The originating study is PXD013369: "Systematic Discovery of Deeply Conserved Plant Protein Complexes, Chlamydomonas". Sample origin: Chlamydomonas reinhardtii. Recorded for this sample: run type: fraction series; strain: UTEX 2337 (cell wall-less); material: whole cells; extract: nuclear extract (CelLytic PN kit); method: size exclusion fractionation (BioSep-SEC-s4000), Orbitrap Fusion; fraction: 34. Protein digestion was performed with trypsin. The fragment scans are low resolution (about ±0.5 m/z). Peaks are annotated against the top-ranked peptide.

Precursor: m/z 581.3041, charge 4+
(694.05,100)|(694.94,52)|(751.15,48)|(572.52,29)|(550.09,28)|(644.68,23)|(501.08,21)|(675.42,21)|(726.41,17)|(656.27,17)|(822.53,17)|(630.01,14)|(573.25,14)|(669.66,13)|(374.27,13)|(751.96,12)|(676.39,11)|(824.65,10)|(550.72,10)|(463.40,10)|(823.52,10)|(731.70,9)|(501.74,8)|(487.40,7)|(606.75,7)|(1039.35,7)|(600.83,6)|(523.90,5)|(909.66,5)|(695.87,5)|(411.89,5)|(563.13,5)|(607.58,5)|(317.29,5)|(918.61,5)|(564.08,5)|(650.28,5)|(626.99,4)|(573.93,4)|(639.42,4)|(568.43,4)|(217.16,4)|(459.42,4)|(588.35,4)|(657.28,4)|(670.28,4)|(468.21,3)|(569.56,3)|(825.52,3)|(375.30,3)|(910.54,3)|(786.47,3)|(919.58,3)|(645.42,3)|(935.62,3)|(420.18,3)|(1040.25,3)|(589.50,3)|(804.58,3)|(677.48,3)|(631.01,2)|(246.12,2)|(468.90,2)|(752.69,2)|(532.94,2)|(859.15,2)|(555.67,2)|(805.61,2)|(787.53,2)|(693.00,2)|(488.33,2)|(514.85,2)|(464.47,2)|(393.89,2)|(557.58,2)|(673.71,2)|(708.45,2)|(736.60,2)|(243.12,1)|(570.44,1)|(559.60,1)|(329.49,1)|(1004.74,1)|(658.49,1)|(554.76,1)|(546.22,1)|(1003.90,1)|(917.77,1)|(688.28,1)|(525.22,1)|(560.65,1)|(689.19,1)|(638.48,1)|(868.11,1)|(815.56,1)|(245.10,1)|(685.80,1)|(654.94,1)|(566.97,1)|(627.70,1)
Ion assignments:
246.12,y2 +VK
317.29,y3 +A
374.27,y4 +G
487.40,y5 +L
588.35,y6 +T
675.42,y7 +S
822.53,y8 +F
935.62,y9 +L
694.05,b13 2+
463.40,b13 3+
751.15,b14 2+ +L
501.08,b14 3+
824.65,b15 2+ +F
550.09,b15 3+
669.66,b19 3+
726.41,b21 3+ +AV
804.58,y8-H2O
573.25,b11 2+ or b16-H2O 3+
630.01,b12 2+ or y12-H2O 2+
375.30,y4 13C
488.33,y5 13C
676.39,y7 13C
823.52,y8 13C
First choice: NLHHGVSADDVLELFSTLGAVK [very strong]
Modifications: none
Molecular formula: C103H164N28O33
Bond coverage: 9 of 21
Protein: RRM domain-containing protein (CHLRE_10g462250v5, A0A2K3DBZ4)
Location: 179-200
Measured neutral mass: 2321.187 Da